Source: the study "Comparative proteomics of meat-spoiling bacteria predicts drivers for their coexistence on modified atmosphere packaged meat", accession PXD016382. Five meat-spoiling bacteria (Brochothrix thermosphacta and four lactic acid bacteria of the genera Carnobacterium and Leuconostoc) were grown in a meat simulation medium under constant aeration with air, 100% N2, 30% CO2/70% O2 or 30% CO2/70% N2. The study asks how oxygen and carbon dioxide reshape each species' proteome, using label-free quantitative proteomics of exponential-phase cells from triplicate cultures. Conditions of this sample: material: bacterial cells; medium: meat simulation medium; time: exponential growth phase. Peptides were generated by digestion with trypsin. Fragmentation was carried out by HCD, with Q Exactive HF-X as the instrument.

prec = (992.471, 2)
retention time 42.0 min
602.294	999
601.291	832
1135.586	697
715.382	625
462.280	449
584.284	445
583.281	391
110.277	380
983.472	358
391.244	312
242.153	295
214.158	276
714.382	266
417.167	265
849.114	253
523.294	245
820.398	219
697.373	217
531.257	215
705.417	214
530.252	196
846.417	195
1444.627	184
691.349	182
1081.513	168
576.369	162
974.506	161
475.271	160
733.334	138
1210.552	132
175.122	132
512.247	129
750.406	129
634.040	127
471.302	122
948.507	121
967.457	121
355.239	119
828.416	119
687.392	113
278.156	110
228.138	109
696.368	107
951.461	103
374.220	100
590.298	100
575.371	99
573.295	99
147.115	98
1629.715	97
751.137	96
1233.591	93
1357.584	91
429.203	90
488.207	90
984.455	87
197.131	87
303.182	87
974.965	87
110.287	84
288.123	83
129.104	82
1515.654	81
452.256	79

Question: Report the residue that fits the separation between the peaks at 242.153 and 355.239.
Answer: The match is leucine or isoleucine (L/I): gap 113.086, residue mass 113.084.

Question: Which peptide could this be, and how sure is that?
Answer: QILNASM(ox)ENFETDTAQR
Estimated confidence: almost certain, 99%

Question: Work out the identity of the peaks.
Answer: {"precursor-H2O^2": 983.47, "b2": 242.15, "a2": 214.16, "b5-NH3": 523.29, "y7": 820.40, "y12": 1444.63, "y6": 691.35, "y9": 1081.51, "y4": 475.27, "y10": 1210.55, "y1": 175.12, "y8": 967.46, "b3": 355.24, "y3": 374.22, "y5": 590.30, "y14": 1629.72, "y11": 1357.58, "y2": 303.18, "y13": 1515.65, "b4-NH3": 452.26}

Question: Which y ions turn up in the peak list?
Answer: y1, y2, y3, y4, y5, y6, y7, y8, y9, y10, y11, y12, y13 and y14.

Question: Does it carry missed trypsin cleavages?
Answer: It has none.

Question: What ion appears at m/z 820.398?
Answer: That's y7 at m/z 820.398, in other words the last 7 residues (ETDTAQR), charge 1+.